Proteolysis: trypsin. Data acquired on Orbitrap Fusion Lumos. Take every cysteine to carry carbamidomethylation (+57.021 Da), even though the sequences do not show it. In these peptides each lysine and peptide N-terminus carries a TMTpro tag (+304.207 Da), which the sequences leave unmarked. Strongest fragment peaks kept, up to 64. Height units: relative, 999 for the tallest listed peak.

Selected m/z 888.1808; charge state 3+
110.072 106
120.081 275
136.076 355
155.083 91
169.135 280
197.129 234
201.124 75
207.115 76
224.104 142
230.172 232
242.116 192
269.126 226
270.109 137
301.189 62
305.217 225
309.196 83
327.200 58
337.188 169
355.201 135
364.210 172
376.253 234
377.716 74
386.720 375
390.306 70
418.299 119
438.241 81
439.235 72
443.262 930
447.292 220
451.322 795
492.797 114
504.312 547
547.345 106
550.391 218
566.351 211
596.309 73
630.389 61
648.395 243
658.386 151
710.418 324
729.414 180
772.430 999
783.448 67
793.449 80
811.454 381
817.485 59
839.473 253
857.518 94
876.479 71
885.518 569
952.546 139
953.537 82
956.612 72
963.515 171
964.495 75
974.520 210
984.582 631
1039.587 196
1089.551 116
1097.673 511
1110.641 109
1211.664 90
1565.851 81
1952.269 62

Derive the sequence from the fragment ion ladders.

The precursor's neutral mass is 2661.521 Da, given m/z 888.1808 and charge 3+.

y-ion ladder, read starting at the C-terminus, from H2O plus a proton (19.018):
y1 451.322: +432.304 = K(+304.21)
y2 550.391: +99.069 = V
y3 710.418: +160.027 = C(+57.02)
y4 839.473: +129.055 = E
y5 952.546: +113.073 = L/I
y6 1039.587: +87.041 = S
y8 1211.664: +172.077 = a gap consistent with A + T
y 1565.851: +354.187 = a gap of unknown composition
Last y ion to whole peptide (MH+): 1096.68 = a gap of unknown composition

Stepping through the b ions from the N-terminus, beginning from a proton (1.007):
b1 376.253: +375.246 = A with the terminal +304.21
b2 447.292: +71.039 = A
b3 504.312: +57.020 = G
b5 658.386: +154.074 = a gap consistent with G + P
b6 772.430: +114.044 = N
b7 885.518: +113.088 = L/I
b8 984.582: +99.064 = V
b9 1097.673: +113.091 = L/I

Result: AAG[gap 154.074]NLVL[gap 354.187][gap 172.077]SLECVK, incomplete where a mass is shown. Leu and Ile weigh the same, so both are written L.

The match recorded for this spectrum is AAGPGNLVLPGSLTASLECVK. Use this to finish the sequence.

PG accounts for the 154.074 gap (calc. 154.074).
PGSL accounts for the 354.187 gap (calc. 354.190).
TA accounts for the 172.077 gap (calc. 172.085).
The whole peptide comes to 2661.502 Da, against 2661.521 measured.

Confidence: near certain, 99%
Marked peaks: 155.083 is GP internal | 201.124 is SL internal | 224.104 is PGS-H2O internal | 242.116 is PGS internal | 269.126 is PGN internal | 305.217 is cleaved tag | 355.201 is LPGS internal | 376.253 is b1 | 447.292 is b2 | 451.322 is y1 | 504.312 is b3 | 550.391 is y2 | 630.389 is a5 | 658.386 is b5 | 710.418 is y3 | 772.430 is b6 | 839.473 is y4 | 857.518 is a7 | 885.518 is b7 | 952.546 is y5 | 984.582 is b8 | 1039.587 is y6 | 1097.673 is b9 | 1211.664 is y8 | 1565.851 is y12
Probably co-isolated: LETYYNATEPVISFYDK [z=3] - 547.345 is b2 | 566.351 is y2 | 648.395 is b3 | 729.414 is y3 | 811.454 is b4 | 876.479 is y4 | 963.515 is y5 | 974.520 is b5